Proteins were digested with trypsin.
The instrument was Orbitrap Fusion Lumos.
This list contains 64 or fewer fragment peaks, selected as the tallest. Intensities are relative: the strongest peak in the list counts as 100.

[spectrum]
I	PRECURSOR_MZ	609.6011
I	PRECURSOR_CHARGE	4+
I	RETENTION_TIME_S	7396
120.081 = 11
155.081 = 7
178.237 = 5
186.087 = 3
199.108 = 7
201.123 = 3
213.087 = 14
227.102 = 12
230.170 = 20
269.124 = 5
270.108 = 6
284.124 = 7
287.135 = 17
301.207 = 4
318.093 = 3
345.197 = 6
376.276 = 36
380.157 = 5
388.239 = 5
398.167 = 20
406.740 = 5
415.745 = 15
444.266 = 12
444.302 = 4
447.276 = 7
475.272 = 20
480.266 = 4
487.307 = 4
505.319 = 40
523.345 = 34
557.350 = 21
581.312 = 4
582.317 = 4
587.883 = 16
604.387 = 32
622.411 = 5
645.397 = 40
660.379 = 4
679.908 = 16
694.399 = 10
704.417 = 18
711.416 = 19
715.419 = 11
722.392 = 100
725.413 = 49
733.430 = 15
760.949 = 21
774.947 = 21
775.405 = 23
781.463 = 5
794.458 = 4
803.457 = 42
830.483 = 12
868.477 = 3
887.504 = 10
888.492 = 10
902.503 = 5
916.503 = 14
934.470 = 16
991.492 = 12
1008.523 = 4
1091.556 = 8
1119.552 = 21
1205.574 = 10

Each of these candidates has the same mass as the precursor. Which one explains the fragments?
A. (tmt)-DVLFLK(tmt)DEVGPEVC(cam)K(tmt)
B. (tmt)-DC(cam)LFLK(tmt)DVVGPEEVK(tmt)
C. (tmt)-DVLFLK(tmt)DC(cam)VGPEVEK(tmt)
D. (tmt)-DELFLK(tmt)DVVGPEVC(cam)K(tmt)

Selected: C, (tmt)-DVLFLK(tmt)DC(cam)VGPEVEK(tmt). The matched b and y ions number 7 for A, 11 for B, 17 for C and 3 for D.

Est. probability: 99%
What each peak is:
725.413 → b8 2+
803.457 → b10 2+
505.319 → y2
645.397 → b7 2+
376.276 → y1
604.387 → y3
557.350 → b3
774.947 → b9 2+
230.170 → whole tag
704.417 → b4
587.883 → b6 2+
415.745 → y5 2+
733.430 → y4
916.503 → b12 2+
444.266 → b2
830.483 → y5
227.102 → PE internal
120.081 → imm. F
715.419 → y4-H2O
887.504 → y6
155.081 → GP internal
199.108 → PE-CO internal
284.124 → GPE internal
345.197 → b1
406.740 → y5-H2O 2+
487.307 → y2-H2O
794.458 → b10-H2O 2+